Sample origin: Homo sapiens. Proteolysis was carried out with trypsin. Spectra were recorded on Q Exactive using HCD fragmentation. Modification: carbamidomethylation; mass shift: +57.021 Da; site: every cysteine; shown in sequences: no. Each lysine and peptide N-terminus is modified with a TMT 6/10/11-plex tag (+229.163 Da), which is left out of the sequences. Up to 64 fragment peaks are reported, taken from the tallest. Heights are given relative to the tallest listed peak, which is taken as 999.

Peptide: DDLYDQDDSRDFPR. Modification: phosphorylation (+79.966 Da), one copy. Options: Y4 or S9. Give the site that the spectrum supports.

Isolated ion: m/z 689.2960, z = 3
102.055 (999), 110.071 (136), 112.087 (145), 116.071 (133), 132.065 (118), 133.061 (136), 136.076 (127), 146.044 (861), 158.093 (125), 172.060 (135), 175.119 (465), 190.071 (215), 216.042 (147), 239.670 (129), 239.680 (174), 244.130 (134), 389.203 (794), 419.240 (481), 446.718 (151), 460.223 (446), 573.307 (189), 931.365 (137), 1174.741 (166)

Checked against y6++ at 389.203, y7++ at 446.718 and b5 at 931.365: Y4 fits, no fit for S9. The position is Y4, as in DDLY(+79.97)DQDDSRDFPR.

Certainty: confident
Fragment annotation: 112.087: imm R-NH3, 136.076: imm Y, 158.093: y1-NH3, 175.119: y1, 216.042: imm Y(ph), 389.203: y6++, 419.240: y3, 446.718: y7++, 460.223: b2, 573.307: b3, 931.365: b5